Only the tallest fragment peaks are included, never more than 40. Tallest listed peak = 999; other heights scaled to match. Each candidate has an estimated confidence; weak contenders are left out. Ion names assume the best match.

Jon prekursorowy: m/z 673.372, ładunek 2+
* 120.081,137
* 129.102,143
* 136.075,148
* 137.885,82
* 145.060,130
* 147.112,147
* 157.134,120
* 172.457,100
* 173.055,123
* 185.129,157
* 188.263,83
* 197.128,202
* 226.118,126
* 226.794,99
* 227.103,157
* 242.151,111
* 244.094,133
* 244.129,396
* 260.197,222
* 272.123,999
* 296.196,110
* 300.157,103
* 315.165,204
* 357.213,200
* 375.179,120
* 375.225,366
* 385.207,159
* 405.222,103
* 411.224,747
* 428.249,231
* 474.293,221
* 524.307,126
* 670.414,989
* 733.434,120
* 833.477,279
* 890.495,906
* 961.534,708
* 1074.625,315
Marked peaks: 147.11 y1, 260.20 y2, 375.23 y3, 474.29 y4, 670.41 y6, 833.48 y7, 890.50 y8, 961.53 y9, 1074.63 y10, 173.06 b2, 272.12 b3, 385.21 b4, 129.10 y1-18, 357.21 y3-18, 145.06 a2, 244.13 a3, 157.13 int. LA-28, 185.13 int. LA, 197.13 int. PV, 242.15 int. LAG, 296.20 int. PVV, 411.22 int. PVVD, 524.31 int. PVVDI, 136.08 immonium Y
Proposed sequence: N(+0.98)GVLAGYPVVDIK [confident]
Mods: deamidation on N1; Elemental formula: C62H100N14O19; Monoisotopic mass: 1344.7289 Da; Cleavages seen: 10 of 12; Measured neutral mass: 1344.729 Da; Order not shown by the fragments: N1-G2, P8-V9

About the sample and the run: Enzyme used for proteolysis: trypsin. MS2 spectra: HCD, acquired on Q Exactive HF.